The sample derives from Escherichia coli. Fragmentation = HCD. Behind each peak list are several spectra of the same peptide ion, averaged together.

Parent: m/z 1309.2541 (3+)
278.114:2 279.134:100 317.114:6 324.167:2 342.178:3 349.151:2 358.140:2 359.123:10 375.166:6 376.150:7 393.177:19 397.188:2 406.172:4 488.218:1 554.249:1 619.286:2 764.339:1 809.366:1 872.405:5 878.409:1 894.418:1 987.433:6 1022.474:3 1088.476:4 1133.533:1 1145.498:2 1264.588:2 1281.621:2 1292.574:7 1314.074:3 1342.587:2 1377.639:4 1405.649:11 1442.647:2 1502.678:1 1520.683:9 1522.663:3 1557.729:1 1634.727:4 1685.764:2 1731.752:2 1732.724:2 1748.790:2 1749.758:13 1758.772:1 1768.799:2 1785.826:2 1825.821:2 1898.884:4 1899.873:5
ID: LGWSQYHDTGFIN[+0.9840]NN[+0.9840]GPTHENQLGAGAFGGYQVNPY - 60%; alternatively LGWSQYHDTGFINN[+0.9840]N[+0.9840]GPTHENQLGAGAFGGYQVNPY - 15%; alternatively LGWSQYHDTGFIN[+0.9840]NNGPTHEN[+0.9840]QLGAGAFGGYQVNPY - 5%
Localization is not certain.
Species: Escherichia coli
Explained peaks, assuming the first:
278.114 2 GGY internal
279.134 100 y2
317.114 6 ?
324.167 2 ?
342.178 3 QVN internal
349.151 2 GYQ internal
358.140 2 ?
359.123 10 ?
375.166 6 y3-H2O
376.150 7 y3-NH3
393.177 19 y3
397.188 2 ?
406.172 4 GGYQ internal
488.218 1 ?
554.249 1 ?
619.286 2 ?
764.339 1 ?
809.366 1 ?
872.405 5 b7
878.409 1 ?
894.418 1 ?
987.433 6 b8
1022.474 3 ?
1088.476 4 b9
1133.533 1 ?
1145.498 2 b10
1264.588 2 a11
1281.621 2 ?
1292.574 7 b11
1314.074 3 ?
1342.587 2 ?
1377.639 4 ?
1405.649 11 b12
1442.647 2 ?
1502.678 1 b13-H2O
1520.683 9 b13
1522.663 3 ?
1557.729 1 ?
1634.727 4 b14
1685.764 2 ?
1731.752 2 b15-H2O
1732.724 2 b15-NH3
1748.790 2 ?
1749.758 13 b15
1758.772 1 b33-NH3 2+
1768.799 2 ?
1785.826 2 ?
1825.821 2 ?
1898.884 4 ?
1899.873 5 ?